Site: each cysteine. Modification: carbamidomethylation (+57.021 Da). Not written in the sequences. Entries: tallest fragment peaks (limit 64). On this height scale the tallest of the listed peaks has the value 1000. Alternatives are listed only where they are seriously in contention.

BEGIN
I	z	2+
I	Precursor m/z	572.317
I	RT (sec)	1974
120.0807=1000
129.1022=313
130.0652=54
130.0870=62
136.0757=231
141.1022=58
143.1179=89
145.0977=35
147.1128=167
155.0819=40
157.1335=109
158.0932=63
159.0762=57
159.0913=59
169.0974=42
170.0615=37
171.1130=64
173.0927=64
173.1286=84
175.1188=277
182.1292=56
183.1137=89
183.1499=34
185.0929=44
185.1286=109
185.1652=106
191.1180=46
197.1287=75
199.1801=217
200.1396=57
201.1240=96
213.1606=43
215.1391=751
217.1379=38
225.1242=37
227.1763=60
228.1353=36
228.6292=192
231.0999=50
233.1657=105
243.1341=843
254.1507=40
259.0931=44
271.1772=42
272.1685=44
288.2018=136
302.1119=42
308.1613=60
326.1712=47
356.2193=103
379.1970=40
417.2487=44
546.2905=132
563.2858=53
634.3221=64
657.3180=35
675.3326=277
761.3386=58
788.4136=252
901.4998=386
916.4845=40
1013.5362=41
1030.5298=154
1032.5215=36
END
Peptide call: IELLEEELR (99%)
Mods: none
Chemical formula: C50H86N12O18
Bonds covered: 8 of 8
Protein match: Desmoplakin (DSP, A0A8V0Y884)
Location: 1039-1047
Protein's organism: Gallus gallus
Observed mass: 1142.619 Da
Order not shown by the fragments: none
Identified fragments: 158.0932 [y1-NH3]; 175.1188 [y1]; 199.1801 [internal LL-CO]; 215.1391 [a2]; 225.1242 [b2-H2O]; 227.1763 [internal LL]; 231.0999 [internal EE-CO]; 243.1341 [b2]; 259.0931 [internal EE]; 271.1772 [y2-NH3]; 288.2018 [y2]; 356.2193 [b3]; 417.2487 [y3]; 546.2905 [y4]; 657.3180 [y5-H2O]; 675.3326 [y5]; 788.4136 [y6]; 901.4998 [y7]; 1030.5298 [y8]

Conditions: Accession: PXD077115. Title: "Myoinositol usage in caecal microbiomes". Derived from Gallus gallus. The study asks how gut bacteria of laying hens use myo-inositol, using anaerobic enrichment cultures from ileal and caecal digesta of three hens grown in minimal medium without myo-inositol, with unlabelled myo-inositol or with 13C-labelled myo-inositol. Cultures were sampled over a 36 h time course for metaproteomics with protein stable-isotope probing and 13C-NMR metabolomics. Sample details: material: enrichment culture cell pellet from caecal digesta; treatment: 13C-labelled myo-inositol, 1 mM; dose: 1 mM; time: 8 hour incubation; medium: anaerobic minimal medium, 39 °C. Digestion: trypsin. The instrument was Q Exactive HF, and the fragmentation method was HCD.